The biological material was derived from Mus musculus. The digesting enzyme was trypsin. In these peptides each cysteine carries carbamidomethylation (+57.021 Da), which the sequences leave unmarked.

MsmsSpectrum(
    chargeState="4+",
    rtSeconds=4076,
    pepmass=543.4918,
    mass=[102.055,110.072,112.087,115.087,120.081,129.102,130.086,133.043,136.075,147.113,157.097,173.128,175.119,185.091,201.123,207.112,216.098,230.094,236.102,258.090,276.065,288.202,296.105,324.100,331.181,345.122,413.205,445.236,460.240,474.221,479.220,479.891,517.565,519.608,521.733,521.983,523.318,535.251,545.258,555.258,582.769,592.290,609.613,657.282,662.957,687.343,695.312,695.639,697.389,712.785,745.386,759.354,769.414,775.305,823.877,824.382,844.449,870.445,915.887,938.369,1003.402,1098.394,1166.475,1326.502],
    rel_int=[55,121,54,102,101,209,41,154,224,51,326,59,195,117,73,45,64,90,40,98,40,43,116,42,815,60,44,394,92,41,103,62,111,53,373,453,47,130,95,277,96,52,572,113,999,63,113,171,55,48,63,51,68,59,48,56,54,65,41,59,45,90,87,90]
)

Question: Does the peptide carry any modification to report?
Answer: No, none.

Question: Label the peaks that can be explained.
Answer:
- y(1), 175.119
- y(5)^2, 331.181
- y(7)^2, 445.236
- y(9)^2, 582.769
- y(11)^3, 479.220
- y(12)^3, 517.565
- y(13)^3, 555.258
- y(14)^3, 609.613
- y(15)^3, 662.957
- y(16)^3, 695.312
- y(16)^4, 521.733
- b(2), 185.091
- b(3), 345.122
- y(3)-17, 474.221
- y(4)-17, 545.258
- y(6)-17, 759.354
- y(13)-17^2, 823.877
- a(2), 157.097
- internal-PC-28, 230.094
- internal-PC, 258.090
- internal-DC, 276.065
- internal-CY-28, 296.105
- internal-CY, 324.100
- Imm-R-17, 112.087
- Imm-C(cam), 133.043
- Imm-Y, 136.075
- y(16)^4 M+1, 521.983
- y(13)-17^2 M+1, 824.382

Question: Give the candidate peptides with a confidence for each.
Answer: SPCYIDRDCDLDVACRR, probability 99%